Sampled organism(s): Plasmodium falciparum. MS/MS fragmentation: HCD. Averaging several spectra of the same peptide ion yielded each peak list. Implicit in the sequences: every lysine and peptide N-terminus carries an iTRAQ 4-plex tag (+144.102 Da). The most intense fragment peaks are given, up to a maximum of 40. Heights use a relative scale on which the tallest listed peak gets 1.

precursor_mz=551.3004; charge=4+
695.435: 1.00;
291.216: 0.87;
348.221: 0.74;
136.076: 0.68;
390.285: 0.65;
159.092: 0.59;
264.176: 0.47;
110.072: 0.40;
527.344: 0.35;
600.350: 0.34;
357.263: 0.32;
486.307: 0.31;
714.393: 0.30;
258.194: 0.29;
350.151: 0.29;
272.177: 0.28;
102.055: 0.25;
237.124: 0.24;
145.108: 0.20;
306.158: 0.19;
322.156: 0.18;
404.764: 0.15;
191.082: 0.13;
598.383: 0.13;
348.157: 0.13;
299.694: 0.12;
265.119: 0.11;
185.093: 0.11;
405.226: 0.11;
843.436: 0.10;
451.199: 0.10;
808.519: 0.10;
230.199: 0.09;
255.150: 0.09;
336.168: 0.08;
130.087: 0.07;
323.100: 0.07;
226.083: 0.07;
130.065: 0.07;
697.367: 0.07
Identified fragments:
ion	m/z
y1	291.216
y2	390.285
y3	527.344
y3(2+)	264.176
y4	598.383
y4(2+)	299.694
y5	695.435
y5(2+)	348.221
y6	808.519
y6(2+)	404.764
b1	258.194
b2	357.263
b3	486.307
b4	600.350
b5	714.393
b6	843.436
b5-NH3	697.367
a1	230.199
int. TY-CO	237.124
int. TY	265.119
int. PAH	306.158
int. YW-CO	322.156
int. YW	350.151
int. PAHV	405.226
int. TYW	451.199
imm. E	102.055
imm. H	110.072
imm. Y	136.076
imm. W	159.092
cleaved tag	145.108
Sequences that fit: {"LVENNETTYWIPAHVK": 0.99}
PTMs: only the fixed ones
Elemental formula: C96[13C]6H156N24[15N]2O28
Intensity explained: 90%
Bond coverage: 12 of 15
Order taken from the database: T7-W10